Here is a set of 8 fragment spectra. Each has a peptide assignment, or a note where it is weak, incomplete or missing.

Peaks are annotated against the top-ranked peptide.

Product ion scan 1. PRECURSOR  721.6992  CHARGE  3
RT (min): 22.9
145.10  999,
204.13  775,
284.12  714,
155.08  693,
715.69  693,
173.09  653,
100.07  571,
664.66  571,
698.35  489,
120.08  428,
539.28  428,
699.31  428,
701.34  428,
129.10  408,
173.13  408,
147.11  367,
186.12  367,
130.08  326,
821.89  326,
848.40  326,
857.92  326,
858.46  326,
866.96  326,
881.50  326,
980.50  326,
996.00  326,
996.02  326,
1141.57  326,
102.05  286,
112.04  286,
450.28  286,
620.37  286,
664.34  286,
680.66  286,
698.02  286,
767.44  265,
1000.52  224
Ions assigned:
m/z 147.11: y1 +K
m/z 204.13: y2 +G
m/z 450.28: y4 +FV
m/z 620.37: y6 +VA
m/z 767.44: y7 +F
m/z 881.50: y8 +N
m/z 866.96: y15 2+
m/z 996.00: y17 2+ +EE
m/z 698.02: y18 3+ +T
m/z 173.09: b2 +AT
m/z 1000.52: b9
m/z 821.89: b14 2+
m/z 980.50: b17 2+ +AFV
m/z 129.10: y1-H2O
m/z 130.08: y1-NH3
m/z 155.08: b2-H2O
m/z 284.12: b3-H2O
m/z 848.40: b15-H2O 2+
m/z 145.10: a2
m/z 715.69: p-H2O 3+
m/z 120.08: Imm-F
Call: ATEEQLKTVMENFVAFVGK + a sodium ion in place of a proton (+21.982 Da) (site open)
P(correct): 90%
Close rivals: none in contention

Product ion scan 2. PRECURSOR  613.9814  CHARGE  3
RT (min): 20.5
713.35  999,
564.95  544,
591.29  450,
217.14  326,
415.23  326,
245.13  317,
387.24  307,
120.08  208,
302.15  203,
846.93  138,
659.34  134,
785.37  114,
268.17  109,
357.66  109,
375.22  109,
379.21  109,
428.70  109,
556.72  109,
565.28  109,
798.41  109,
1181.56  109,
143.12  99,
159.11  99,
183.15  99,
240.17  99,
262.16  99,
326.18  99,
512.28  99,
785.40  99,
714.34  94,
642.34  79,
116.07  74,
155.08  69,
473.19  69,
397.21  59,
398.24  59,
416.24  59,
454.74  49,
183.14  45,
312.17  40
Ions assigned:
m/z 714.34: y5
m/z 785.37: y6 +A
m/z 428.70: y7 2+ +A
m/z 1181.56: y10 +PLD
m/z 591.29: y10 2+
m/z 713.35: y12 2+ +PF
m/z 798.41: y14 2+ +GI
m/z 846.93: y15 2+ +P
m/z 564.95: y15 3+
m/z 245.13: b2 +FP
m/z 302.15: b3 +G
m/z 415.23: b4 +I
m/z 512.28: b5 +P
m/z 217.14: a2
m/z 387.24: a4
m/z 397.21: PLDA internal
m/z 120.08: Imm-F
Call: FPGIPFPLDAAVE(me)C(cam)HR
P(correct): 80%
Close rivals: FPGIPFPLDAAVEC(cam)HR(me) (prob. 5%)
Positional isomers that this scan does not fully resolve.

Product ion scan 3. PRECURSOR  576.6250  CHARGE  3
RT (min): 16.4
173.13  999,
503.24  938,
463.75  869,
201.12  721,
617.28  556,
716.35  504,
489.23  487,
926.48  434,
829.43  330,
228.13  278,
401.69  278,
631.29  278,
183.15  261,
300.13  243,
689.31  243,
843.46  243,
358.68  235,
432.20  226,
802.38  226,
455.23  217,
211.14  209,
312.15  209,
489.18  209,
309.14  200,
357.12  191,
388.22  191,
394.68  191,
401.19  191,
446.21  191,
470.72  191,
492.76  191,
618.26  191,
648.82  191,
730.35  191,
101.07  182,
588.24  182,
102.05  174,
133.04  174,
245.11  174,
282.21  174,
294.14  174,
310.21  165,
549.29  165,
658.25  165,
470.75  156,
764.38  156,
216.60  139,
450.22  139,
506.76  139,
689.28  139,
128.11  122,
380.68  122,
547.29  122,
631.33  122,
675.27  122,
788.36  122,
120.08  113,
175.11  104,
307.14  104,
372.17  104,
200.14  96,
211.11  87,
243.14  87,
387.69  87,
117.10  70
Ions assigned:
m/z 432.20: y3 +PC(cam)R
m/z 216.60: y3 2+
m/z 489.23: y4 +G
m/z 245.11: y4 2+
m/z 617.28: y5 +Q
m/z 309.14: y5 2+
m/z 716.35: y6 +V
m/z 358.68: y6 2+
m/z 829.43: y7 +I
m/z 926.48: y8 +P
m/z 463.75: y8 2+
m/z 764.38: y13 2+
m/z 201.12: b2 +TV
m/z 689.28: b6
m/z 802.38: b7 +L
m/z 455.23: y8-NH3 2+
m/z 648.82: y11-NH3 2+
m/z 173.13: a2
m/z 183.15: LP-CO internal
m/z 200.14: NL-CO internal
m/z 211.14: LP internal
m/z 228.13: NL internal
m/z 243.14: VE(me) internal
m/z 310.21: PIV internal
m/z 101.07: Imm-Q
Call: TVE(me)AC(cam)NLPIVQGPC(cam)R
P(correct): 80%
Close rivals: none in contention

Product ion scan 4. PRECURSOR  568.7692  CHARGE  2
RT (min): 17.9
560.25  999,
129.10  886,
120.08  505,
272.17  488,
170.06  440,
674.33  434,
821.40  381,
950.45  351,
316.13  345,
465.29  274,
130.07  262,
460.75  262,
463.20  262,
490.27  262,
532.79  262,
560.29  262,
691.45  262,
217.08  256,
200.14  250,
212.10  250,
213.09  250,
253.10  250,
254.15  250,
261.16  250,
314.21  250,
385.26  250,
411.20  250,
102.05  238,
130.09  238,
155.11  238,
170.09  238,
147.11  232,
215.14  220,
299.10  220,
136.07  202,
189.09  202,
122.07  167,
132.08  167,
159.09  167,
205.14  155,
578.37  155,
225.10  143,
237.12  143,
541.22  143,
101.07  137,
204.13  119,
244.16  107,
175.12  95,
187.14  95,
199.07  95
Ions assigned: nothing assigned
Call: no reliable match

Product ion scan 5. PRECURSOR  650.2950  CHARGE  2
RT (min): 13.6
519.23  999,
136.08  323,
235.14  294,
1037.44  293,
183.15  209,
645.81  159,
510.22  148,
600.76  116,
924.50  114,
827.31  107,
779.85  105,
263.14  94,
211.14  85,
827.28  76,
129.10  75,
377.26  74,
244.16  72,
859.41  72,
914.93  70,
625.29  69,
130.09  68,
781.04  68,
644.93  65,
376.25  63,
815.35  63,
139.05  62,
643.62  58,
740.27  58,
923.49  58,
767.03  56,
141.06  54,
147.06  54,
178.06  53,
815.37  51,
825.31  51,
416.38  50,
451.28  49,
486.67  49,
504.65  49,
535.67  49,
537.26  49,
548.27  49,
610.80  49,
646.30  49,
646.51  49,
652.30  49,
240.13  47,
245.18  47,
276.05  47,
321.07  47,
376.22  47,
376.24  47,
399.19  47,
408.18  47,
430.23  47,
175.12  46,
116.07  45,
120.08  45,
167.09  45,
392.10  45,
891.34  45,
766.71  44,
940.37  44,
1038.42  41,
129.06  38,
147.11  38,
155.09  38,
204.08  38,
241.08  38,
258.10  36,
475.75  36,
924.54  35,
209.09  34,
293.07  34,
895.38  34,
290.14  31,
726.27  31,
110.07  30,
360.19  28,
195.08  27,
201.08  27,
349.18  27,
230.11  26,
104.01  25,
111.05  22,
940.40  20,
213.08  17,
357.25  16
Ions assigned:
m/z 147.11: y1 +K
m/z 740.27: y6
m/z 827.31: y7 +S
m/z 940.40: y8 +L
m/z 1037.44: y9 +P
m/z 519.23: y9 2+
m/z 600.76: y10 2+ +Y
m/z 263.14: b2 +VY
m/z 360.19: b3 +P
m/z 1038.42: b9
m/z 130.09: y1-NH3
m/z 510.22: y9-H2O 2+
m/z 235.14: a2
m/z 183.15: PL-CO internal
m/z 211.14: PL internal
m/z 392.10: C(pam)C(cam)G internal
m/z 136.08: Imm-Y
Call: VYPLSSC(pam)C(cam)GDK
P(correct): 70%
Close rivals: none in contention

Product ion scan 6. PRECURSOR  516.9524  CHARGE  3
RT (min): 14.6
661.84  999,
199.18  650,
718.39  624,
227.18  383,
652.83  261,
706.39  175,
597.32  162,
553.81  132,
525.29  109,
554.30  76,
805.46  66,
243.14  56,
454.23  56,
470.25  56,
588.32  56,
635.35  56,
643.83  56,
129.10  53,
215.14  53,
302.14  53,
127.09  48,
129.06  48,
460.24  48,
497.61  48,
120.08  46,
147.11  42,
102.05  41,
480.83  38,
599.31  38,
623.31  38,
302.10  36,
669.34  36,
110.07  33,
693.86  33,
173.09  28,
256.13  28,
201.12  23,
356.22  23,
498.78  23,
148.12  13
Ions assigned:
m/z 553.81: y9 2+
m/z 597.32: y10 2+ +S
m/z 661.84: y11 2+ +E
m/z 718.39: y12 2+ +I
m/z 227.18: b2 +LI
m/z 356.22: b3 +E
m/z 588.32: y10-H2O 2+
m/z 652.83: y11-H2O 2+
m/z 199.18: a2
m/z 201.12: SL internal
m/z 243.14: IE internal
Call: LIESLITMTSRD(me)R
P(correct): 20%
Close rivals: LIESLITMTSR(me)DR (prob. 15%)
Positional isomers that this scan does not fully resolve.

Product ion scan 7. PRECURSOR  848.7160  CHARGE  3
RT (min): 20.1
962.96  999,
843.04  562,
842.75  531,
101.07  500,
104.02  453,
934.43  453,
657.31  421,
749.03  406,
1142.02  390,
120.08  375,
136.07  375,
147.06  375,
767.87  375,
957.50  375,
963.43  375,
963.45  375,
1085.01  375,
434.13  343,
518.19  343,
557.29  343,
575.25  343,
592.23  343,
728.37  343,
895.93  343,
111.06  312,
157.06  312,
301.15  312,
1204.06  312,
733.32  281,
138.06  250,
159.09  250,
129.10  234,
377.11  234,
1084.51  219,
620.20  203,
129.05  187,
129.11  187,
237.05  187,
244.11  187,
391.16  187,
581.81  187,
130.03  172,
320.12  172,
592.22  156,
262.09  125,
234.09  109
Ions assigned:
m/z 767.87: y13 2+
m/z 962.96: y17 2+
m/z 1084.51: y19 2+ +GW
m/z 1142.02: y20 2+ +D
m/z 262.09: b2 +C(pam)S
m/z 377.11: b3 +D
m/z 434.13: b4 +G
m/z 147.06: a1
m/z 234.09: a2
m/z 843.04: p-NH3 3+
m/z 320.12: GFD internal
m/z 120.08: Imm-F
m/z 159.09: Imm-W
m/z 1085.01: y19 2+ M+1
Call: C(pam)SDGWGFDATTLDEHGNM(ox)LFLK
P(correct): 40%
Close rivals: none in contention

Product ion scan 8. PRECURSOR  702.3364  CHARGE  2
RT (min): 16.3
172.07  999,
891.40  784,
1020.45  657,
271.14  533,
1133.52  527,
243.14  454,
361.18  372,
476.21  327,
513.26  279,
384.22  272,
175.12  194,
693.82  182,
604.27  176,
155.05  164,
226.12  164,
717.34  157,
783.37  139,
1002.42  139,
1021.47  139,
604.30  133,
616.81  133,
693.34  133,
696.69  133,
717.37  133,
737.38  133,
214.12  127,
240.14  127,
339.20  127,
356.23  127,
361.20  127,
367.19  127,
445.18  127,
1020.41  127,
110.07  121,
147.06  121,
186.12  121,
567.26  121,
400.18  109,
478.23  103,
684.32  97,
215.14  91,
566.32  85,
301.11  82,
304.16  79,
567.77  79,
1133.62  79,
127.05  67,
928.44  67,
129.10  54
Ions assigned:
m/z 175.12: y1 +R
m/z 304.16: y2 +E
m/z 361.18: y3 +G
m/z 476.21: y4 +D
m/z 604.27: y5 +Q
m/z 717.34: y6 +L
m/z 891.40: y7 +C(pam)
m/z 1020.45: y8 +E
m/z 1133.52: y9 +L
m/z 567.26: y9 2+
m/z 616.81: y10 2+ +V
m/z 172.07: b2 +GN
m/z 271.14: b3 +V
m/z 384.22: b4 +L
m/z 513.26: b5 +E
m/z 928.44: b8 +C(pam)LQ
m/z 1002.42: y8-H2O
m/z 155.05: b2-NH3
m/z 367.19: b4-NH3
m/z 783.37: b7-NH3
m/z 243.14: a3
m/z 693.34: p-H2O 2+
m/z 693.82: p-NH3 2+
m/z 186.12: NV-CO internal
m/z 214.12: NV internal
Call: GNVLEC(pam)LQDGER
P(correct): 90%
Close rivals: none in contention
Molecular formula: C56H94N18O22S | Order not fixed by the main ion series: G1-N2

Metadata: Digestion enzyme: trypsin. Peptide fragmentation: HCD.